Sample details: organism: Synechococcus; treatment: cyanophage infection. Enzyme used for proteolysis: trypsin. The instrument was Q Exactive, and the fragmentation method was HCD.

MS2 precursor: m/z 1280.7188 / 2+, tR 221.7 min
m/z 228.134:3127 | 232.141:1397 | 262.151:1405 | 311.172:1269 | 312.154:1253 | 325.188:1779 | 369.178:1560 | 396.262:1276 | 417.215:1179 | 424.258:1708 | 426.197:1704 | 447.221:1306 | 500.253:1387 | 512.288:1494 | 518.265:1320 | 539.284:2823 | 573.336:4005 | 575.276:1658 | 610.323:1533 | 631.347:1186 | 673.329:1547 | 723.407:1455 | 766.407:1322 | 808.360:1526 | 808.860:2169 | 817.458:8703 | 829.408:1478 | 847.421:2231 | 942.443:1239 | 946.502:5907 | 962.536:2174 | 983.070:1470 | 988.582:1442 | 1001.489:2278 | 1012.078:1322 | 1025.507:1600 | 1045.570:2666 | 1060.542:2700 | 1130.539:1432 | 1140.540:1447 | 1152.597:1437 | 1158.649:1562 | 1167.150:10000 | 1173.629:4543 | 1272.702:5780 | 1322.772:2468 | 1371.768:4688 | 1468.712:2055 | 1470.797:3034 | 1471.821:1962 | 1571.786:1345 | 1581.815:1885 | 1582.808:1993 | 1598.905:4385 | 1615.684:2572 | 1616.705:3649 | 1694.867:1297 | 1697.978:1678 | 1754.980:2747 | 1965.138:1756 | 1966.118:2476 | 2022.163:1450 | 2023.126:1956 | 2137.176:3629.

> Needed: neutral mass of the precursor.
Taking the proton mass 1.00728 off the m/z and then multiplying by 2 gives 2559.423 Da.

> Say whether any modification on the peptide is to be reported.
Yep: deamidation on N5.

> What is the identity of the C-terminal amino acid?
Arginine [R].

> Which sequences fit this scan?
INPVN(+0.98)GPLGVQVVVQVEPFPTLSR (confident)

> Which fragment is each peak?
228.13 [b2] | 262.15 [y2] | 311.17 [int. NPV] | 312.15 [int. PVN(+0.98)] | 325.19 [b3] | 369.18 [int. PVN(+0.98)G] | 396.26 [a4] | 424.26 [b4] | 426.20 [int. NPVN(+0.98)] | 539.28 [b5] | 573.34 [y5] | 817.46 [y7] | 946.50 [y8] | 962.54 [b10] | 983.07 [y18++] | 1045.57 [y9] | 1158.65 [y22-NH3++] | 1167.15 [y22++] | 1173.63 [y10] | 1272.70 [y11] | 1371.77 [y12] | 1598.91 [y14] | 1697.98 [y15] | 1754.98 [y16] | 1965.14 [y18] | 2022.16 [y19] | 2137.18 [y20]

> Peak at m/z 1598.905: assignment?
Ion: y14. m/z: 1598.905. Corresponds to the last 14 residues (QVVVQVEPFPTLSR), charge 1+.

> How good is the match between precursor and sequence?
The error is +6.6 ppm relative to the theoretical m/z of 1280.7103.

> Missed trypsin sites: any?
None present.